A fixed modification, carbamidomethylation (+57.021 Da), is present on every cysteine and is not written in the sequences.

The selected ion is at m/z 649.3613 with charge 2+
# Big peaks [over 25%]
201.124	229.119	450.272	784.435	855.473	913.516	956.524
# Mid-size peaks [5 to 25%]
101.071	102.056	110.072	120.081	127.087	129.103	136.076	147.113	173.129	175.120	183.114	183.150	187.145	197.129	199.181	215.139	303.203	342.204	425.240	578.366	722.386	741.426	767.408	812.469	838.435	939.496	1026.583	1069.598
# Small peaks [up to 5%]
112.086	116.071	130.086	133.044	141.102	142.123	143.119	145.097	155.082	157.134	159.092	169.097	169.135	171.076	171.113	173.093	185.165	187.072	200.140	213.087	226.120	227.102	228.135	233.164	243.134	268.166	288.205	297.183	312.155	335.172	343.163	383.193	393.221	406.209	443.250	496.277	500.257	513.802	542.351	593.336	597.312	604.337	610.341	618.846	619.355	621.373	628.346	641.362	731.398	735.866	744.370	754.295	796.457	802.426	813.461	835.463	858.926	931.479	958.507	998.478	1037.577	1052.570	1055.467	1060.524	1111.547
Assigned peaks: 201.124 -> a2 | 229.119 -> b2 | 956.524 -> y8 | 855.473 -> y7 | 450.272 -> y4 | 784.435 -> y6 | 120.081 -> imm F | 136.076 -> imm Y | 215.139 -> internal LT | 939.496 -> y8-NH3 | 129.103 -> y1-H2O | 342.204 -> b3 | 1069.598 -> y9 | 147.113 -> y1 | 187.145 -> internal LT-CO | 767.408 -> y6-NH3 | 303.203 -> y3 | 425.240 -> b4-H2O | 197.129 -> internal LT-H2O | 621.373 -> y5 | 173.093 -> internal TA | 145.097 -> internal TA-CO | 1052.570 -> y9-NH3 | 496.277 -> b5-H2O | 130.086 -> y1-NH3 | 406.209 -> internal AYK(carb) | 443.250 -> b4 | 335.172 -> internal YK(carb) | 155.082 -> internal TA-H2O
Best hit: DLLTAYK(carb)FGVK 0.90
Elemental formula: C61H96N14O17; Bond coverage: 8 of 10; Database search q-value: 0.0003; Measured neutral mass: 1296.708 Da; Residues the ladder does not order: D1-L2, G9-V10

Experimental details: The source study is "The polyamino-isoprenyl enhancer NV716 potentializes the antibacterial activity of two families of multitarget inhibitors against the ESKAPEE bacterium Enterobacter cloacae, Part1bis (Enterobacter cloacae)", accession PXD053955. Organism(s): Enterobacter cloacae. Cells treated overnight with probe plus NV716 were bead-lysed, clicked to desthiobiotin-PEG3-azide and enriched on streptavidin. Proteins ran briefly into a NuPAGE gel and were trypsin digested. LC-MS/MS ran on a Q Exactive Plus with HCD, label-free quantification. Proteolysis: trypsin. The mass spectrometer used for acquisition was Q Exactive Plus. The peak lists were processed by MaxQuant, which moves fragments of known charge to their 1+ m/z.